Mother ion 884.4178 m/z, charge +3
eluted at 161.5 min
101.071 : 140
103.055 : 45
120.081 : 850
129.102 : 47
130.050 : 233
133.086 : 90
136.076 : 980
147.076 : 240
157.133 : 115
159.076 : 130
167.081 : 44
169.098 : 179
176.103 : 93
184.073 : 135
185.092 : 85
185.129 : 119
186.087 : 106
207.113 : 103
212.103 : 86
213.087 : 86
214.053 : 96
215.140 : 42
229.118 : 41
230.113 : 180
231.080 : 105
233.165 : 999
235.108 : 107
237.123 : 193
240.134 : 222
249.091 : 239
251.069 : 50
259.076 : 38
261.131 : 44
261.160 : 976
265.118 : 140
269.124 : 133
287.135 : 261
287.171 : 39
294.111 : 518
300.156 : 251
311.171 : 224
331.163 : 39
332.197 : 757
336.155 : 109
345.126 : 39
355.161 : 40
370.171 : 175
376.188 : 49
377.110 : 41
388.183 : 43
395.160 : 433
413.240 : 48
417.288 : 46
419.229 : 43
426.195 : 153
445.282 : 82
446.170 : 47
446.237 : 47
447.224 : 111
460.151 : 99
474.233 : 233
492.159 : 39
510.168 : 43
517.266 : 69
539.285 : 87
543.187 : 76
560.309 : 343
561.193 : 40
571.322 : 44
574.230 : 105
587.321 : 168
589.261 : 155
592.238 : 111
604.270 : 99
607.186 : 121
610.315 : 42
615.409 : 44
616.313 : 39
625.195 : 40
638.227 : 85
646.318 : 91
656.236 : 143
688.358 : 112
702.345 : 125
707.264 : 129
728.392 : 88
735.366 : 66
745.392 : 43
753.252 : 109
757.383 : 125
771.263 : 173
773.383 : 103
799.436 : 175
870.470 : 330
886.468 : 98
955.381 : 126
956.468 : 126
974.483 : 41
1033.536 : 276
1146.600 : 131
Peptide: FLALDPAAAYITGQTYAIDGGM[Oxidation]TM[Oxidation]Q
Chance of being right: 99%
Chemical formula: C117H179N27O39S2
Monoisotopic mass: 2650.2295 Da
Precursor mass error: +0.8 ppm
Protein: 3-oxoacyl-[acyl-carrier-protein] reductase (D9Q98_007446, A0A9D4YVL8)
Position in protein: 276-300
Observed mass: 2650.232 Da
Stretches of unproven order: F1-L2, P6-A7, I11-Y16, A17-I18, G20-M22
Labelled peaks: 147.076 y1+, 294.111 y2+, 395.160 y3+, 656.236 y6+, 771.263 y7+, 955.381 y9+, 261.160 b2+, 332.197 b3+, 445.282 b4+, 560.309 b5+, 728.392 b7+, 799.436 b8+, 870.470 b9+, 1033.536 b10+, 130.050 y1-NH3+, 230.113 y2-CH4SO+, 331.163 y3-CH4SO+, 592.238 y6-CH4SO+, 638.227 y6-H2O+, 707.264 y7-CH4SO+, 753.252 y7-H2O+, 233.165 a2+, 417.288 a4+, 157.133 internal-LA-CO, 159.076 internal-TG, 169.098 internal-PA, 185.092 internal-DP-CO, 185.129 internal-LA, 186.087 internal-GQ, 207.113 internal-AY-CO, 213.087 internal-DP, 215.140 internal-IT, 229.118 internal-LD, 231.080 internal-M[Oxidation]T-H2O, 235.108 internal-AY, 237.123 internal-TY-CO, 240.134 internal-PAA, 249.091 internal-M[Oxidation]T, 265.118 internal-TY, 269.124 internal-TGQ-H2O, 287.135 internal-TGQ, 300.156 internal-ALD, 311.171 internal-PAAA, 336.155 internal-TYA, 355.161 internal-DPAA, 377.110 internal-DGGM[Oxidation], 388.183 internal-TGQT, 413.240 internal-LALD, 419.229 internal-AAYI, 474.233 internal-PAAAY, 587.321 internal-PAAAYI, 101.071 imm. Q, 120.081 imm. F, 136.076 imm. Y

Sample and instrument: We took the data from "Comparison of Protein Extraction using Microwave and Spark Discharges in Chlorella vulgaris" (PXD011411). The analysed material came from Chlorella vulgaris. Sample details: material: whole cells; treatment: spark discharge; extract: pellet; time: directly processed. Proteolysis: trypsin. MS instrument: Q Exactive | fragmentation: HCD.